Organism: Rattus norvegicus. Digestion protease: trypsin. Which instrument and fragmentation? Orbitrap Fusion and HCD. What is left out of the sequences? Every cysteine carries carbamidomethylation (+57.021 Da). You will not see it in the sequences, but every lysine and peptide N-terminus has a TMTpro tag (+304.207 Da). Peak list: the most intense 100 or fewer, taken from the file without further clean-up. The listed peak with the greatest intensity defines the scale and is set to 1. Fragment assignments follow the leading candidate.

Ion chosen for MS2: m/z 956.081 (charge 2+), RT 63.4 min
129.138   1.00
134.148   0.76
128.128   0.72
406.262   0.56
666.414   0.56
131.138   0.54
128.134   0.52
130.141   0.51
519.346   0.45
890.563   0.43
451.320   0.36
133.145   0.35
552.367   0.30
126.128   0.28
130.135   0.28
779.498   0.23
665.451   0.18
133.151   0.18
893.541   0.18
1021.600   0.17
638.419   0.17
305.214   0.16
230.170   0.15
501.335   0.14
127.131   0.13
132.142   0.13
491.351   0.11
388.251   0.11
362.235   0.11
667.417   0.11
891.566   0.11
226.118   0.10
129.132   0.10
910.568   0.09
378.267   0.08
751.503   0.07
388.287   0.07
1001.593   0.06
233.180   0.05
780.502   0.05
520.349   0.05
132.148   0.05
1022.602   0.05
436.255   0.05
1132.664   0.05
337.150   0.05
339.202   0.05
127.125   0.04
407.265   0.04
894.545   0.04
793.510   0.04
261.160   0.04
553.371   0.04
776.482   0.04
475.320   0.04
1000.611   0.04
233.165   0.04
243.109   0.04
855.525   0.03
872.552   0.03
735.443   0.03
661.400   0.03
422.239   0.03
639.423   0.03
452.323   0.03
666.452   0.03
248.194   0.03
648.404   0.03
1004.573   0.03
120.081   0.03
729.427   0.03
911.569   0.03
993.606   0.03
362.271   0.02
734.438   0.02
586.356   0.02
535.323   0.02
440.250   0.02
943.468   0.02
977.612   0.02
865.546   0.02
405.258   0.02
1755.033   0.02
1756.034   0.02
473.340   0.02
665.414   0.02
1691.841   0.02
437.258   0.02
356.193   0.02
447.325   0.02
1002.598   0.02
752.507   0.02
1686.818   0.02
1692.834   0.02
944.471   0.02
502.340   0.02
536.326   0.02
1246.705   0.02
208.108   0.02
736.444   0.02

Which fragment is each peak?
451.320	y1
552.367	y2
665.451	y3
793.510	y4
890.563	y5
1132.664	y7
406.262	b1
519.346	b2
666.414	b3
779.498	b4
893.541	b5
1021.600	b6
1246.705	b8
776.482	y4-17
872.552	y5-18
1000.611	y6-18
1001.593	y6-17
501.335	b2-18
648.404	b3-18
1004.573	b6-17
378.267	a1
491.351	a2
638.419	a3
751.503	a4
865.546	a5
993.606	a6
226.118	int. QP
233.165	int. IF-28
243.109	int. NQ
261.160	int. IF
339.202	int. PQL
356.193	int. INQ
440.250	int. PQLT
120.081	Imm-F
305.214	cleaved tag
126.128	reporter
127.125	reporter
127.131	reporter
128.128	reporter
128.134	reporter
129.132	reporter
129.138	reporter
130.135	reporter
130.141	reporter
131.138	reporter
132.142	reporter
132.148	reporter
133.145	reporter
133.151	reporter
134.148	reporter
407.265	b1 M+1
452.323	y1 M+1
502.340	b2-18 M+1
520.349	b2 M+1
553.371	y2 M+1
639.423	a3 M+1
666.452	y3 M+1
667.417	b3 M+1
752.507	a4 M+1
780.502	b4 M+1
891.566	y5 M+1
894.545	b5 M+1
1002.598	y6-17 M+1
1022.602	b6 M+1

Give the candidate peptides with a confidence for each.
TIFINQPQLTK
P(correct): 0.99

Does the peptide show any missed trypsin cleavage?
The peptide contains none.

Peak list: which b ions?
b1, b2, b3, b4, b5, b6 and b8.

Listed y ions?
y1, y2, y3, y4, y5 and y7.

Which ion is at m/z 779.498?
Ion b4 is the peak at m/z 779.498: the first 4 residues (TIFI), charge 1+.